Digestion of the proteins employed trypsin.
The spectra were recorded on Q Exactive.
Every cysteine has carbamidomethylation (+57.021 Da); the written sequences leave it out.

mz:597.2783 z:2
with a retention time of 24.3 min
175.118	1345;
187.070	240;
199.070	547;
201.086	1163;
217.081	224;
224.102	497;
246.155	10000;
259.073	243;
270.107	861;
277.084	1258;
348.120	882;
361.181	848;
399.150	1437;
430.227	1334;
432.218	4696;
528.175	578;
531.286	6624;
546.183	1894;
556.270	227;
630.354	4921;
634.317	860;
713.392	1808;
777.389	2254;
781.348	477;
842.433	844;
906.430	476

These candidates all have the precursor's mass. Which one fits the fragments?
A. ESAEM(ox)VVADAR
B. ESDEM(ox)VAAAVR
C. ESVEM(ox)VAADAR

A, i.e. ESAEM(ox)VVADAR.

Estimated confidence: 99%
Peaks accounted for:
* 175.118 = y1
* 187.070 = internal-AD
* 199.070 = b2-18
* 201.086 = internal-AE
* 217.081 = b2
* 246.155 = y2
* 259.073 = internal-EM(ox)-18
* 270.107 = b3-18
* 277.084 = internal-EM(ox)
* 348.120 = internal-AEM(ox)
* 361.181 = y3
* 399.150 = b4-18
* 432.218 = y4
* 531.286 = y5
* 546.183 = b5-18
* 630.354 = y6
* 713.392 = y7-64
* 777.389 = y7
* 842.433 = y8-64
* 906.430 = y8